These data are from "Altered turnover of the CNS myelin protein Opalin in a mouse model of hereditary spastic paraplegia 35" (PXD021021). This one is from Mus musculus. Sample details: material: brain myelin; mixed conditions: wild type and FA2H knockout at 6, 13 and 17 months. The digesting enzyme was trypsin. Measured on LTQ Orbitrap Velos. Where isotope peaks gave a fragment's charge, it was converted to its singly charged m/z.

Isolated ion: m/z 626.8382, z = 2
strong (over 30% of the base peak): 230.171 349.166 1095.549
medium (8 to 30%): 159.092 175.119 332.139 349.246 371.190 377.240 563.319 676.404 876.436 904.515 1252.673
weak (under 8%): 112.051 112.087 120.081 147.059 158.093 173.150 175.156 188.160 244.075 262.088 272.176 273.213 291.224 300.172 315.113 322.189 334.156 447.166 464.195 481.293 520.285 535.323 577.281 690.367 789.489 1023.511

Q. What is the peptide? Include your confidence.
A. [TMT6plex]-FWLIDC[Propionamide]R
Match confidence: 0.99

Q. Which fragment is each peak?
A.
  112.087 R-NH3 immonium
  120.081 F immonium
  158.093 y1-NH3
  159.092 W immonium
  175.119 y1
  230.171 intact tag
  272.176 int(WL-CO)
  300.172 int(WL)
  332.139 y2-NH3
  349.166 y2
  349.246 a1
  377.240 b1
  447.166 y3-NH3
  464.195 y3
  535.323 a2
  563.319 b2
  577.281 y4
  676.404 b3
  690.367 y5
  789.489 b4
  876.436 y6
  904.515 b5
  1252.673 p

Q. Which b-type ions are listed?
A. b1, b2, b3, b4 and b5.

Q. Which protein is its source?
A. Ankyrin-2 (Ank2, Q8C8R3), residues 1266 to 1272.

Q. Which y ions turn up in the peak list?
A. y1, y2, y3, y4, y5 and y6.